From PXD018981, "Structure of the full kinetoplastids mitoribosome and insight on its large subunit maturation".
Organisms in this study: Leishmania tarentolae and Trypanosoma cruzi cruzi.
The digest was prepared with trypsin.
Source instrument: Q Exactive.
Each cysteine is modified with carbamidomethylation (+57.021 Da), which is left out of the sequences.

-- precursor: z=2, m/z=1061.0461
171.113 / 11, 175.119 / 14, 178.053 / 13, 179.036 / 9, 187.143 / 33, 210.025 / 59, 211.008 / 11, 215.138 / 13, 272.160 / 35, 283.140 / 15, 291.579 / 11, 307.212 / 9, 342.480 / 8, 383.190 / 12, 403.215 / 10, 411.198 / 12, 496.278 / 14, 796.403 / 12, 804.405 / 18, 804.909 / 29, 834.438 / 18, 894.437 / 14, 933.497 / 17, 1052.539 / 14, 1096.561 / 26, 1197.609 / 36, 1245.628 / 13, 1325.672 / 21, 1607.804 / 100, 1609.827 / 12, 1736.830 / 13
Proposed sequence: TIGLEPNAQTYVNMMLAVR
Confidence in the match: near certain
Modified residues: none; Monoisotopic mass: 2120.0758 Da; Mass error: +0.9 ppm; Intensity explained: 69%
Matched peaks: 171.113 is internal IG, 175.119 is y1, 187.143 is a2, 215.138 is b2, 272.160 is b3, 283.140 is internal PNA, 411.198 is internal PNAQ, 496.278 is b5-18, 804.405 is y14^2, 804.909 is y14^2 iso1, 834.438 is y7, 933.497 is y8, 1052.539 is prec-17^2, 1096.561 is y9, 1197.609 is y10, 1325.672 is y11, 1607.804 is y14, 1736.830 is y15